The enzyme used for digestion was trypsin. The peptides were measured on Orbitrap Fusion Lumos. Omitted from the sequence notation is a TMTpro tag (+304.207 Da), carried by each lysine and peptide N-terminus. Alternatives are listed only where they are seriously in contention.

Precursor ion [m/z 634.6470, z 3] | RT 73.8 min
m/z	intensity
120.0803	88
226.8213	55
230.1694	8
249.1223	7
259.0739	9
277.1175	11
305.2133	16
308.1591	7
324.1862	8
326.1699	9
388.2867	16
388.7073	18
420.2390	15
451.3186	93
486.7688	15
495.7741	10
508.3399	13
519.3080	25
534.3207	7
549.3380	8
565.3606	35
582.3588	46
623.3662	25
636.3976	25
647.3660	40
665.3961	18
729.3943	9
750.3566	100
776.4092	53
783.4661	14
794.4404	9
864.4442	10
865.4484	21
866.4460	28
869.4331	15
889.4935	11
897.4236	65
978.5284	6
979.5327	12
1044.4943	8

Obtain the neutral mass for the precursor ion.
1900.919 Da, which is the difference m/z − 1.00728 multiplied by 3.

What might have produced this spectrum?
{"TNDDFFEM[Oxidation]MK": "98%"}

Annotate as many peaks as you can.
120.08 imm F
249.12 int. FE-28
277.12 int. FE
305.21 intact tag
451.32 y1
582.36 y2
665.40 y3-64
729.39 y3
750.36 b4
794.44 y4-64
869.43 a5
897.42 b5
1044.49 b6
Likely co-fragmented peptide: DVQELTEFANK (3+, m/z 634.69): b2 519.31, y2 565.36, y3 636.40, b3 647.37, b4 776.41, y4 783.47, b5 889.49